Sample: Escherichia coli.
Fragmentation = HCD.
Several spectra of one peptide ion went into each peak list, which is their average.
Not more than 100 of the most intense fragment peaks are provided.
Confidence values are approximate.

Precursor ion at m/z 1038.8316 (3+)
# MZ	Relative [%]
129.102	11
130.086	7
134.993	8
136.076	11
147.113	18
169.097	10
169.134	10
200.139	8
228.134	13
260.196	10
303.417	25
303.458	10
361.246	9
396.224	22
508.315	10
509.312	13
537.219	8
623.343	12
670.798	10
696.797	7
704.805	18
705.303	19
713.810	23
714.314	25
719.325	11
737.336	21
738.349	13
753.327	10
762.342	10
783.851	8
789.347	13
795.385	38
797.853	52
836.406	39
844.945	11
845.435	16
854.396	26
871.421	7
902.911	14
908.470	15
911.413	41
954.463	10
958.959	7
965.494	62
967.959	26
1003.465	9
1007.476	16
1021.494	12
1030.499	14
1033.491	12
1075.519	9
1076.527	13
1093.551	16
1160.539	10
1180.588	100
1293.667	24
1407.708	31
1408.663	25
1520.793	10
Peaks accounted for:
129.102,y1-H2O
130.086,y1-NH3
147.113,y1
260.196,y2
361.246,y3
508.315,y4
537.219,b4
623.343,y5
719.325,b6-H2O
737.336,b6
738.349,b6 iso1
795.385,y7
836.406,b7
908.470,y8
1007.476,b9
1160.539,b21^2+
Hits:
1. FDHHSIVGNN[+0.9840]WSPALN[+0.9840]ISQSLGDDFTLK [toss-up]
2. FDHHSIVGN[+0.9840]NWSPALN[+0.9840]ISQSLGDDFTLK [long shot]
3. FDHHSIVGN[+0.9840]N[+0.9840]WSPALNISQSLGDDFTLK [long shot]